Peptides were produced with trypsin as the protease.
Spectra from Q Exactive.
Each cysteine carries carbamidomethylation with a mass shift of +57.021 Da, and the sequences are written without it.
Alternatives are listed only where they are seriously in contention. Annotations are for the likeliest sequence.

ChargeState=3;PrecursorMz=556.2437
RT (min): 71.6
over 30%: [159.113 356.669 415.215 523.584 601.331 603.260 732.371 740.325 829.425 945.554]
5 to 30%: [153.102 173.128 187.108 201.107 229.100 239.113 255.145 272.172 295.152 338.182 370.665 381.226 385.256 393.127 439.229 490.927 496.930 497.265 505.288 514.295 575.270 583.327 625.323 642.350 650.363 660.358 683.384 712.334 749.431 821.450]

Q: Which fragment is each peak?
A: internal-PM-CO = 201.107, internal-PM = 229.100, y2-NH3 = 255.145, y2 = 272.172, b6-H3PO4^2+ = 370.665, y3 = 385.256, b3-H3PO4 = 393.127, y7^2+ = 415.215, y4 = 514.295, prec-H3PO4^3+ = 523.584, y5 = 601.331, b5-H3PO4 = 603.260, y6 = 732.371, b6-H3PO4 = 740.325, y7 = 829.425

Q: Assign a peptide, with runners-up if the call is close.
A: S[+79.9663]RS[+79.9663]PLHPMSEIPR [0.99]

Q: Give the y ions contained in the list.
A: y2, y3, y4, y5, y6 and y7.

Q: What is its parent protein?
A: E3 ubiquitin-protein ligase RLIM (RLIM, Q9NVW2), residues 228 to 240.